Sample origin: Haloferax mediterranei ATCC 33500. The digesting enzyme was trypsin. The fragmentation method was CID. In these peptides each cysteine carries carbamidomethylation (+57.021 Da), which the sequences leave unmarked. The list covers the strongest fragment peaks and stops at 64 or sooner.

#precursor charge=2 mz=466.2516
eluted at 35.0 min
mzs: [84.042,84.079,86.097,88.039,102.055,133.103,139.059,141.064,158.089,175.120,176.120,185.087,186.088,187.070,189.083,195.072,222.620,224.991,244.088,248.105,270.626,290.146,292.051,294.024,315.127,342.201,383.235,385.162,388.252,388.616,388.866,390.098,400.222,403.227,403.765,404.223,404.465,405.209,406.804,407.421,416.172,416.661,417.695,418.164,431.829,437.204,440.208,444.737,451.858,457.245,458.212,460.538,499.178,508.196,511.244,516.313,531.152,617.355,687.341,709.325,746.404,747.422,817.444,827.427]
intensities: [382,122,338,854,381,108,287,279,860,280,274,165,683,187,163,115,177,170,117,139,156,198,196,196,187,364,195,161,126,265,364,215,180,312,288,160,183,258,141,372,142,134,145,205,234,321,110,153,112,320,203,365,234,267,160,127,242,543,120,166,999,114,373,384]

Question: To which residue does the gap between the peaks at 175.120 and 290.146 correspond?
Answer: The gap amounts to 115.026; the matching residue is aspartate (D) at residue mass 115.027.

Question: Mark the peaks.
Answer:
86.097,immonium L/I
88.039,immonium D
102.055,immonium E
158.089,a2
175.120,y1
186.088,b2
290.146,y2
315.127,b3
342.201,internal-LLD
400.222,y7-H2O(2+)
403.227,y3
416.172,b4
457.245,parent-H2O(2+)
511.244,b5-H2O
516.313,y4
617.355,y5
746.404,y6
817.444,y7

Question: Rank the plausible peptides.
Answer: NAETLLDR
Assignment confidence: probable, 90%
Other contenders: none

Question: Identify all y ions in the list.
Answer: y1, y2, y3, y4, y5, y6 and y7.

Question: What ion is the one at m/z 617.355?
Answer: The signal at m/z 617.355 is annotated y5: the last 5 residues (TLLDR), charge 1+.

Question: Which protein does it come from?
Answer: ABC-type glutamine/glutamate/polar amino acids transport system, ATP-binding protein (glnQ, I3R7B4), residues 118 to 125.

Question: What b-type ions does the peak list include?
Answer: b2, b3 and b4.